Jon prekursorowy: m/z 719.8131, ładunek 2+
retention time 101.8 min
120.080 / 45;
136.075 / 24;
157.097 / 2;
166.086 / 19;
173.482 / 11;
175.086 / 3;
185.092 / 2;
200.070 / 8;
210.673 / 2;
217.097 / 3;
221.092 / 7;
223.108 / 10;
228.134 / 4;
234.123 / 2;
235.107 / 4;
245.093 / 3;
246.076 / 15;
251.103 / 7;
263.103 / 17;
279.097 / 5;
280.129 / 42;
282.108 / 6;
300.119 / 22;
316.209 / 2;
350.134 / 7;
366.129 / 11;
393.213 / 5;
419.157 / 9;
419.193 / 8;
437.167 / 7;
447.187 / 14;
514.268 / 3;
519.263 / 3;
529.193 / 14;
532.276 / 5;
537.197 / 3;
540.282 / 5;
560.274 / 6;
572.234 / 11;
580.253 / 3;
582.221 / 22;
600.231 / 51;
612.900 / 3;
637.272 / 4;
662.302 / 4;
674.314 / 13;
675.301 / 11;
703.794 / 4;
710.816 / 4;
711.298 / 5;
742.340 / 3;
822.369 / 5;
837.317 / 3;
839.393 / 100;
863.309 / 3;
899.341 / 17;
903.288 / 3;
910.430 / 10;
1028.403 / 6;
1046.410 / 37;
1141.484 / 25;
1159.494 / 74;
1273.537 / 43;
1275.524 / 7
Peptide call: YSYDAPSDFINF, almost certain
Precursor mass error: +1.9 ppm; Explained intensity: 83%; Source protein: Targeting protein for Xklp2 (TPX2, Q9ULW0); Protein positions: 8-19; Taxon: Homo sapiens; Precursor neutral mass: 1437.612 Da
Peaks accounted for:
839.393 y7+
1159.494 b10+
600.231 b5+
120.080 imm(F)
1273.537 b11+
280.129 y2+
1046.410 b9+
1141.484 b10-H2O+
136.075 imm(Y)
300.119 int PSD
582.221 b5-H2O+
166.086 y1+
263.103 y2-NH3+
899.341 b8+
447.187 int YDAP
529.193 b4+
674.314 int PSDFIN
366.129 int SYD
572.234 a5+
223.108 a2+
910.430 y8+
350.134 int YDA
437.167 int SYDA
251.103 b2+
1028.403 b9-H2O+
282.108 int PSD-H2O
560.274 int PSDFI
822.369 y7-NH3+
711.298 prec-NH3++
393.213 y3+
540.282 y4+
279.097 int YD
228.134 int IN
742.340 y6+
157.097 int PS-CO
185.092 int PS

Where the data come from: Taxon: Homo sapiens. Recorded for this sample: run type: fraction series; strain: SK-N-MC expressing HLA-A*02:01; material: cells; health: Ewing sarcoma; treatment: untreated; extract: HLA class I peptides (bb7.2 immunoprecipitation); fraction: 3. No digest: the peptides were measured without adding a protease. Acquisition instrument: Orbitrap Fusion.